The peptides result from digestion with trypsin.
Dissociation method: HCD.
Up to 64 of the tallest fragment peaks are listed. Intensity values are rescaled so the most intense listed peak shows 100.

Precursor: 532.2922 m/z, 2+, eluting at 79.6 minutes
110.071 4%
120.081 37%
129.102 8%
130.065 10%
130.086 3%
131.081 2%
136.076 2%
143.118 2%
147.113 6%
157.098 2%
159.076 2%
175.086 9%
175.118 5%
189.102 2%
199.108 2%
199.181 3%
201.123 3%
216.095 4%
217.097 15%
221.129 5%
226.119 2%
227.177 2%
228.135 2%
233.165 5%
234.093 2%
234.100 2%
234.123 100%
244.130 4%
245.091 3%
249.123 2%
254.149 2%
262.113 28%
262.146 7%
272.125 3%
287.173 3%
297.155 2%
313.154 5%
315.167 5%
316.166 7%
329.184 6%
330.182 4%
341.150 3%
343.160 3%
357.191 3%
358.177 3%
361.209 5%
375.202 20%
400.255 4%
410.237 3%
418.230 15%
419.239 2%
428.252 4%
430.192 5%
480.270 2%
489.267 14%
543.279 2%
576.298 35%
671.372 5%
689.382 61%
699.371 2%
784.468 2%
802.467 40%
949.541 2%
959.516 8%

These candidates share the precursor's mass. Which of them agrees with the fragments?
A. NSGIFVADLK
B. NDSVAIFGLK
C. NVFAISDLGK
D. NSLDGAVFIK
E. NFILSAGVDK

E. Matched b and y ion counts: 2 for A, 2 for B, 2 for C, 4 for D and 9 for E.

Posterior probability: 99%
Matched peaks: y1 147.113, y3 361.209, y4 418.230, y5 489.267, y6 576.298, y7 689.382, y8 802.467, y9 949.541, b3 375.202, y1-18 129.102, y1-17 130.086, y2-18 244.130, y7-18 671.372, b2-17 245.091, b3-18 357.191, b3-17 358.177, a2 234.123, int. SA-28 131.081, int. GV 157.098, int. SA 159.076, int. IL-28 199.181, int. LS 201.123, int. IL 227.177, int. AGV 228.135, int. GVD 272.125, int. SAGV 315.167, int. LSAG 329.184, int. AGVD 343.160, immonium F 120.081